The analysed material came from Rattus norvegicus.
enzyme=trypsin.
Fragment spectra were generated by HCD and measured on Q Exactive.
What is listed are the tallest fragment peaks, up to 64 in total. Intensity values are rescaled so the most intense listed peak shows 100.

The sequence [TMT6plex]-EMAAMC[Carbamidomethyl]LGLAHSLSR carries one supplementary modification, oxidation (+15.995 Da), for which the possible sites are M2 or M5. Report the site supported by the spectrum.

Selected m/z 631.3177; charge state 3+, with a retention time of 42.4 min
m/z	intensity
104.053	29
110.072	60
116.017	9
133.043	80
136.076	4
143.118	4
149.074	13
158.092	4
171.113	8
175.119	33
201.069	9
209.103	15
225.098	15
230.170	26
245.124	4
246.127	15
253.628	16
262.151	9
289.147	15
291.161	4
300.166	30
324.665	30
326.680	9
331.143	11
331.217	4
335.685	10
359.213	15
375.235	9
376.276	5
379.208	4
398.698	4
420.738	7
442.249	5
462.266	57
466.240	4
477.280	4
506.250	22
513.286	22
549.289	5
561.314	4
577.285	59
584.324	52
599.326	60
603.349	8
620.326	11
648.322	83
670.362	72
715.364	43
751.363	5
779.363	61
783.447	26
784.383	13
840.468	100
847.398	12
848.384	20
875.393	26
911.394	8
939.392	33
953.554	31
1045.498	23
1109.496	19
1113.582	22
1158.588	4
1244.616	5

The ions b2+ at 506.250, b3+ at 577.285 and b4+ at 648.322 fit M2 and not M5. Localized to M2: [TMT6plex]-EM[Oxidation]AAMC[Carbamidomethyl]LGLAHSLSR.

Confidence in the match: secure
Interpreted peaks:
m/z 840.47: y8+
m/z 648.32: b4+
m/z 133.04: imm C(cam)
m/z 670.36: y6+
m/z 779.36: b5+
m/z 599.33: y5+
m/z 110.07: imm H
m/z 577.29: b3+
m/z 462.27: y4+
m/z 584.32: b4-CH4SO+
m/z 715.36: b5-CH4SO+
m/z 939.39: b6+
m/z 175.12: y1+
m/z 953.55: y9+
m/z 300.17: y5++
m/z 104.05: imm M
m/z 230.17: tag ion
m/z 783.45: y7+
m/z 875.39: b6-CH4SO+
m/z 1045.50: b8-CH4SO+
m/z 506.25: b2+
m/z 1113.58: y10+
m/z 513.29: b3-CH4SO+
m/z 1109.50: b8+
m/z 359.21: b1+
m/z 225.10: internal HS
m/z 209.10: internal AH
m/z 620.33: a4+
m/z 331.14: internal C[Carbamidomethyl]LG
m/z 335.69: y6++
m/z 326.68: y6-H2O++
m/z 262.15: y2+
m/z 375.24: y3+
m/z 911.39: a6+
m/z 171.11: internal LG
m/z 420.74: y8++
m/z 442.25: b2-CH4SO+
m/z 549.29: a3+
m/z 1244.62: y11+
m/z 751.36: a5+
m/z 158.09: y1-NH3+
m/z 245.12: y2-NH3+
m/z 1158.59: b9-CH4SO+
m/z 291.16: y5-H2O++
m/z 331.22: a1+
m/z 143.12: internal LG-CO
m/z 379.21: internal GLAH
m/z 477.28: y9++